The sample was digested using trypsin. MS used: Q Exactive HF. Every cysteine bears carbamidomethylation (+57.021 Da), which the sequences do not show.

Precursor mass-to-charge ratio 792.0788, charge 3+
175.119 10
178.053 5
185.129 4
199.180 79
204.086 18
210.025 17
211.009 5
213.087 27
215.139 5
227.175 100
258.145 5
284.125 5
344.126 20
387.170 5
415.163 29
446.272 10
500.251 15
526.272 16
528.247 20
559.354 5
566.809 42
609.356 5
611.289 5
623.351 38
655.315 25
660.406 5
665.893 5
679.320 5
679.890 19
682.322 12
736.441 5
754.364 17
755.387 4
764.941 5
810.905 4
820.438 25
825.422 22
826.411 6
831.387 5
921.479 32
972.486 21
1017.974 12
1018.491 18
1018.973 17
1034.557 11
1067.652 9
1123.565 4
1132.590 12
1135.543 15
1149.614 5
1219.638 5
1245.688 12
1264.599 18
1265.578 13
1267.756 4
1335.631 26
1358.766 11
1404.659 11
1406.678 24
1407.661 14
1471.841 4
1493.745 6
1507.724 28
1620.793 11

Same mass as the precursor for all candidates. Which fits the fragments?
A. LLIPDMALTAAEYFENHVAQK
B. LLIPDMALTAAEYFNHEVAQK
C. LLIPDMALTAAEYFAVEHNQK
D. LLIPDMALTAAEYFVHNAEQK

C, namely LLIPDMALTAAEYFAVEHNQK.

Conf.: firm
Fragment assignments:
  185.13 internal-AL
  199.18 a2
  213.09 internal-PD
  215.14 internal-LT
  227.18 b2
  258.15 y2-NH3
  344.13 internal-PDM
  415.16 internal-PDMA
  526.27 y4
  528.25 internal-PDMAL
  655.32 y5
  754.36 y13++
  810.91 y14++
  825.42 y7
  972.49 y8
  1017.97 y18++
  1135.54 y9
  1264.60 y10
  1335.63 y11
  1406.68 y12
  1507.72 y13
  1620.79 y14